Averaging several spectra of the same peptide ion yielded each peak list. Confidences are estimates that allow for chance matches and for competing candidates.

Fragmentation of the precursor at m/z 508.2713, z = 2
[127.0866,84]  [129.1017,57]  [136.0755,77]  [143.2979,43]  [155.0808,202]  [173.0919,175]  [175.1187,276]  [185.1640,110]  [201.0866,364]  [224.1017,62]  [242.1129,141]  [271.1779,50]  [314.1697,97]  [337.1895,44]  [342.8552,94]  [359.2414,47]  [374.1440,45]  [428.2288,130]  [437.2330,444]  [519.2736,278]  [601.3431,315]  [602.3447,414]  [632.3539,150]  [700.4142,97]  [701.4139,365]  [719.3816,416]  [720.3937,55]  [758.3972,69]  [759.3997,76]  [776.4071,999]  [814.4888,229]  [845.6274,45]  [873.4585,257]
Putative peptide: AAPGSLC[Carbamidomethyl]ALR - 0.99
Cleavages seen: 7 of 9 | Organism: Homo sapiens | Residues whose order the peaks leave open: A8-L9
Peaks accounted for: [(175.1187, "y1"), (359.2414, "y3"), (519.2736, "y4"), (632.3539, "y5"), (719.3816, "y6"), (776.4071, "y7"), (873.4585, "y8"), (437.2330, "y8²⁺"), (271.1779, "y2-NH3"), (758.3972, "y7-H2O"), (428.2288, "y8-H2O²⁺"), (127.0866, "internal-PG-CO"), (155.0808, "internal-PG"), (224.1017, "internal-PGS-H2O"), (242.1129, "internal-PGS"), (720.3937, "y6 13C")]

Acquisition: This one is from Homo sapiens. MS/MS fragmentation: HCD.